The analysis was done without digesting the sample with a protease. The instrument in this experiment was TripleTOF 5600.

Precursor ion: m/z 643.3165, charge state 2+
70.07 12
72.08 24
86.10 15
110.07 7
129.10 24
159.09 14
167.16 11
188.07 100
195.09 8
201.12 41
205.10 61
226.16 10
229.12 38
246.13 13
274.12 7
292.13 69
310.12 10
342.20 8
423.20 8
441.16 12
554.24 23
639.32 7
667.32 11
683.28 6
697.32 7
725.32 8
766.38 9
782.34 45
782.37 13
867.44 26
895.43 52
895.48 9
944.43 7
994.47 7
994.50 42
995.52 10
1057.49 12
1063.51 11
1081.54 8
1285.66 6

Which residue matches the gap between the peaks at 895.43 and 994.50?
Delta = 99.07; match: valine (V) (residue mass 99.07).

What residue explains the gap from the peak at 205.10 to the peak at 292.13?
The difference is 87.03, which corresponds to serine (S), residue mass 87.03.

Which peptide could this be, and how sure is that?
- VELMDHGIVSW [99%]

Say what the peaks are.
110.07: imm H; 159.09: imm W; 195.09: HG internal; 201.12: a2+; 205.10: y1+; 229.12: b2+; 274.12: y2-H2O+; 292.13: y2+; 310.12: DHG internal; 342.20: b3+; 423.20: DHGI internal; 441.16: MDHG internal; 725.32: b6+; 782.34: b7+; 895.43: b8+; 944.43: y8+; 994.50: b9+; 1063.51: b10-H2O+; 1081.54: b10+

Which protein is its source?
Engulfment and cell motility protein 1 (ELMO1, Q92556), residues 163 to 173.

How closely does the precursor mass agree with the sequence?
Since the calculated m/z is 643.3159, the error works out to +0.9 ppm.

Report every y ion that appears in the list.
y1, y2 and y8.

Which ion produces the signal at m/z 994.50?
m/z 994.50 = b9+; the first 9 residues (VELMDHGIV), charge 1+.